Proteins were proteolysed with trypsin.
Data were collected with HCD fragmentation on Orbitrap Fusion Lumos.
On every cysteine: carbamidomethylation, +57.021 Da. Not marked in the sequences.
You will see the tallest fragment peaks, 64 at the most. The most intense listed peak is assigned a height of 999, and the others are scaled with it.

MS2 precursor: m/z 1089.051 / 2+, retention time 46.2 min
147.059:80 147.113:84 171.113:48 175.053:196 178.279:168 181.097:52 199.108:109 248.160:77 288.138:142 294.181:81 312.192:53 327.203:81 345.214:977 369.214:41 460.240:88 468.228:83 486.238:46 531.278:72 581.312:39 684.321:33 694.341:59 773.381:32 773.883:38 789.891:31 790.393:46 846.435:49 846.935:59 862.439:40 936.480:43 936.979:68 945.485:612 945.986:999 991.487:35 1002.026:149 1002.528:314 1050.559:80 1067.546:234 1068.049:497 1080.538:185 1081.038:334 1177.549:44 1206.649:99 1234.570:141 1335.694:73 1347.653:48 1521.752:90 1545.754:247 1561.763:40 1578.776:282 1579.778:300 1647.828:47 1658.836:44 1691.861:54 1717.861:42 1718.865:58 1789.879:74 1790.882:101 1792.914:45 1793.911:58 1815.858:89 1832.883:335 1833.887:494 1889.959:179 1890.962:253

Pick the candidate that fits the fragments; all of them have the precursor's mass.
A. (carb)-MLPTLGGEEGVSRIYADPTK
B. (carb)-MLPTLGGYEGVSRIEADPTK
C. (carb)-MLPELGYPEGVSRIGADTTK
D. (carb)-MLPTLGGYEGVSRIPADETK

(carb)-MLPTLGGEEGVSRIYADPTK, candidate A. Matching b and y ions: 23 for A, 19 for B, 8 for C and 14 for D.

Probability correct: 90%
Marked peaks: a1 at 147.059 | y1 at 147.113 | internal LG at 171.113 | b1 at 175.053 | internal PT-H2O at 181.097 | internal PT at 199.108 | y2 at 248.160 | b2 at 288.138 | internal LPT-H2O at 294.181 | internal LPT at 312.192 | y3-H2O at 327.203 | y3 at 345.214 | internal PTLG at 369.214 | y4 at 460.240 | b4-H2O at 468.228 | b4 at 486.238 | y5 at 531.278 | b5-H2O at 581.312 | y6 at 694.341 | y15²⁺ at 789.891 | y7-NH3 at 790.393 | y16²⁺ at 846.435 | y16²⁺ iso1 at 846.935 | y18-H2O²⁺ at 936.480 | y18-NH3²⁺ at 936.979 | y18²⁺ at 945.485 | y18²⁺ iso1 at 945.986 | y19²⁺ at 1002.026 | y19²⁺ iso1 at 1002.528 | y9 at 1050.559 | precursor-NH3²⁺ at 1080.538 | precursor-NH3²⁺ iso1 at 1081.038 | y11 at 1206.649 | y12 at 1335.694 | y14 at 1521.752 | y15-NH3 at 1561.763 | y15 at 1578.776 | y15 iso1 at 1579.778 | y16 at 1691.861 | b16 at 1717.861 | b16 iso1 at 1718.865 | y17 at 1792.914 | y17 iso1 at 1793.911 | b17-NH3 at 1815.858 | b17 at 1832.883 | b17 iso1 at 1833.887 | y18 at 1889.959 | y18 iso1 at 1890.962